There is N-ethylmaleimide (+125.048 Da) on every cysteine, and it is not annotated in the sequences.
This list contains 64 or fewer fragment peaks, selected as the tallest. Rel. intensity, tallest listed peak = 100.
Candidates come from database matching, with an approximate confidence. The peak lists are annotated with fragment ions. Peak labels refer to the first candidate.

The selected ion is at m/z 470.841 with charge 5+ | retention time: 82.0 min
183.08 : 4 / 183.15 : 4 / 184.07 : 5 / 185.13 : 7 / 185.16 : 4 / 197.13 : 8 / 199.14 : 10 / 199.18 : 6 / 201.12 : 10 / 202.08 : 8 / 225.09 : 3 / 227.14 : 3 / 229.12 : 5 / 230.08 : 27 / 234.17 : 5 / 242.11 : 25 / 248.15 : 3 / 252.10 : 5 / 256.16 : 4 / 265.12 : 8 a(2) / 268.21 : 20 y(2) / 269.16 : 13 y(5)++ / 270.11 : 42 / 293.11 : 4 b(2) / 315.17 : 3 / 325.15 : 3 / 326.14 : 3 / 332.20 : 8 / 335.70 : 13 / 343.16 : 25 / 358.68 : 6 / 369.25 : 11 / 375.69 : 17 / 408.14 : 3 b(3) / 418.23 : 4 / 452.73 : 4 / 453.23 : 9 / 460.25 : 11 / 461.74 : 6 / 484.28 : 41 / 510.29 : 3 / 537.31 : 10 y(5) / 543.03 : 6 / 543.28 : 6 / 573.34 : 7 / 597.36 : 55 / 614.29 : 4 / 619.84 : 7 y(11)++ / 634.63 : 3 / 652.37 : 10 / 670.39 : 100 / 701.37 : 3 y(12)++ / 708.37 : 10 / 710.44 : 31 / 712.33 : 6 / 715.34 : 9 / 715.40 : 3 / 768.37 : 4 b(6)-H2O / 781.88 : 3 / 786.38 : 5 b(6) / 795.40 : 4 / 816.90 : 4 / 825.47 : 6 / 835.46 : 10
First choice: YEDLEK[+8.0142]YYAEDK[+8.0142]LHPGDLK[+8.0142] 0.80

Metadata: Biological source: Drosophila melanogaster. Experimental condition: strain: S2R+; material: cells; silac mix: Hakai knockdown (heavy) vs lacZ control knockdown (light), forward. Enzyme: trypsin. The mass spectrometer used was Q Exactive Plus, with HCD as the fragmentation method.